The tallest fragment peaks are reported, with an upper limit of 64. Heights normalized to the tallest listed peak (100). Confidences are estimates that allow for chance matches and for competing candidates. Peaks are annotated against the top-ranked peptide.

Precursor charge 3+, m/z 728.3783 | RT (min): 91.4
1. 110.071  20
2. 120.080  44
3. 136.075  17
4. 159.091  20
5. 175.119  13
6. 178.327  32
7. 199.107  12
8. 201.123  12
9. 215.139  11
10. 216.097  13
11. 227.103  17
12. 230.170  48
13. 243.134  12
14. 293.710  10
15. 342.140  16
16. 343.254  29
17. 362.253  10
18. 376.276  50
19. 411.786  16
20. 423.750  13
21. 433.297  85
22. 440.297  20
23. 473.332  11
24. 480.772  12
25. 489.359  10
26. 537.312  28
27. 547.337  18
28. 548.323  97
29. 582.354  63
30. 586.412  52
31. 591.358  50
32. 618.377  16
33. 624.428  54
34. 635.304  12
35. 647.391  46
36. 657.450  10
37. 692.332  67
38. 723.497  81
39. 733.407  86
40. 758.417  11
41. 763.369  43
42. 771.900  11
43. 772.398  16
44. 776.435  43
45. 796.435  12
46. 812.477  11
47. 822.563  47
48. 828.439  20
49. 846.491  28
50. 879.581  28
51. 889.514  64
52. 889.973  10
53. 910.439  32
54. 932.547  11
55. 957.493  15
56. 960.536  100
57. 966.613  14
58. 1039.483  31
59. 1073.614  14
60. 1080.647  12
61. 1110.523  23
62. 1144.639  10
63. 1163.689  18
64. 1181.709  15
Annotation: 175.119 (y1 +R), 635.304 (y6), 692.332 (y7 +G), 763.369 (y8 +A), 910.439 (y9 +F), 1039.483 (y10 +E), 1110.523 (y11 +A), 343.254 (b1 +(tmt)-L), 547.337 (b3 +GF), 618.377 (b4 +A), 733.407 (b5 +D), 846.491 (b6 +L), 960.536 (b7 +N), 1073.614 (b8 +L), 1144.639 (b9 +A), 216.097 (int. AGS), 120.080 (immonium F), 230.170 (cleaved tag)
Proposed sequence: (tmt)-LGFADLNLAEFAGSGNTTR (secure)
Molecular formula: C93[13C]4H152N25[15N]O31; From protein: EEIG family member 2 (EEIG2, Q5T8I3); Taxon: Homo sapiens; Observed mass: 2182.113 Da; Stretches of unproven order: G2-F3, S14-T18

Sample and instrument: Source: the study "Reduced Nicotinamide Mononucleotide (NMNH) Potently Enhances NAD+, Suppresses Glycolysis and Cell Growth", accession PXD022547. Taxon: Homo sapiens. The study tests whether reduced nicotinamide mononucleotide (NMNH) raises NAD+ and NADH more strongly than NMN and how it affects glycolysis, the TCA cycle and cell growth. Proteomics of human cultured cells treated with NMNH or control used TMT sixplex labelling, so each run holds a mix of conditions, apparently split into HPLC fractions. Sample conditions: material: cultured cells. The proteins were cleaved with trypsin. Mass spectrometer: Orbitrap Fusion Lumos. Fragmentation method: HCD.